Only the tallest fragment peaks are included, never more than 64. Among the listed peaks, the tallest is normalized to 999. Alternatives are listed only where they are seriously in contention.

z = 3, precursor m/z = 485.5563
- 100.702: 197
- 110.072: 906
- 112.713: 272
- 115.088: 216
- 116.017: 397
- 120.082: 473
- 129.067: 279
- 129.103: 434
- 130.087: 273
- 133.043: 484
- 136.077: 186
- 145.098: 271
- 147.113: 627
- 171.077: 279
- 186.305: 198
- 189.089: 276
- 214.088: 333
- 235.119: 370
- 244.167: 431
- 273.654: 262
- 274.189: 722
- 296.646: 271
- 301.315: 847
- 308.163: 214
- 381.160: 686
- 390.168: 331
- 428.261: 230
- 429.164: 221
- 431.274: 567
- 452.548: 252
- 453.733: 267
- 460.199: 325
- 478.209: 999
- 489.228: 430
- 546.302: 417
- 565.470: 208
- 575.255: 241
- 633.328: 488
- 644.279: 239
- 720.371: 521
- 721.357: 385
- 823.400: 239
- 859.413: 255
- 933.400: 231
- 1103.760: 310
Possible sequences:
* HPQDPC(+57.02)SSDAGRK (confidence 0.99)
Intensity explained: 44%
Residues the ladder does not order: H1-P2, Q3-D4, A10-R12
Fragment ions:
  110.07 immonium H
  129.10 y1-H2O
  130.09 y1-NH3
  133.04 immonium C(cam)
  147.11 y1
  235.12 b2
  273.65 y5 2+
  308.16 y6-H2O 2+
  431.27 y4
  460.20 b4-H2O
  478.21 b4
  489.23 y9 2+
  546.30 y5
  575.26 b5
  633.33 y6
  720.37 y7

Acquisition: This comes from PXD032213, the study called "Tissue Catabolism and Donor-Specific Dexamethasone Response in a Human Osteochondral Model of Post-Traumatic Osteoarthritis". Biological source: Homo sapiens. Sample conditions: material: explant culture medium; clinical group: normal (Collins grade 0-1); treatment: no treatment; time: pooled medium days 3-21; medium: low-glucose phenol red-free DMEM. Digestion protease: trypsin. How were the spectra acquired? On Q Exactive HF-X, using HCD.